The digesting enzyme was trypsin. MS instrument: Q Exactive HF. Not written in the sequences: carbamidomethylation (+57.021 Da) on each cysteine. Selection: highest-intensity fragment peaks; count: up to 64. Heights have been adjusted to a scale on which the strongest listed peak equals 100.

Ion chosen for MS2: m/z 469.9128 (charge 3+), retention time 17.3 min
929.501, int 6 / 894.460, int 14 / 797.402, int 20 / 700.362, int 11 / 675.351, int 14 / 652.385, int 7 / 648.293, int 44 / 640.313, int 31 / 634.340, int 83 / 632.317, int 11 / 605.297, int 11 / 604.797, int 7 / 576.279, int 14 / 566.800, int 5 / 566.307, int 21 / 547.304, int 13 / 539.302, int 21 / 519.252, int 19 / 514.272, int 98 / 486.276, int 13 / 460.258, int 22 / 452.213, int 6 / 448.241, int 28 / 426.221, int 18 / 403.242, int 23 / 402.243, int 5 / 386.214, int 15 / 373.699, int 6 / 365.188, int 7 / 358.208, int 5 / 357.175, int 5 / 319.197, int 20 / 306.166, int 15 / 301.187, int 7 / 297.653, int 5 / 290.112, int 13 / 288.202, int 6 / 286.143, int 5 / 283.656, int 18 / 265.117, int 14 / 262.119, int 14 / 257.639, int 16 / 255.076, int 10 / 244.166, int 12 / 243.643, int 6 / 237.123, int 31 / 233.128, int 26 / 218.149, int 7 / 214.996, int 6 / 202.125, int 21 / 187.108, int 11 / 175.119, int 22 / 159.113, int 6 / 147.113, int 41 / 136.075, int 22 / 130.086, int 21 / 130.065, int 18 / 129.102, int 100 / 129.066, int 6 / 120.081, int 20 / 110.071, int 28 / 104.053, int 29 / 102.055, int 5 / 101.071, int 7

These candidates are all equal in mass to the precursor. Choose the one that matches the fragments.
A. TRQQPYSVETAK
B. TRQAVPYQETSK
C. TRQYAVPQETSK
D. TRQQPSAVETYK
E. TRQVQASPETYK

TRQQPYSVETAK, choice A.

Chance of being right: 0.99
Annotation:
- y(1), 147.11
- y(2), 218.15
- y(3), 319.20
- y(4), 448.24
- y(5), 547.30
- y(6), 634.34
- y(7), 797.40
- y(8), 894.46
- b(3), 386.21
- b(4), 514.27
- b(4)(2+), 257.64
- b(5)(2+), 306.17
- y(1)-H2O, 129.10
- y(1)-NH3, 130.09
- y(3)-H2O, 301.19
- b(5)-NH3(2+), 297.65
- a(4), 486.28
- imm(Q), 101.07
- imm(E), 102.06
- imm(Y), 136.08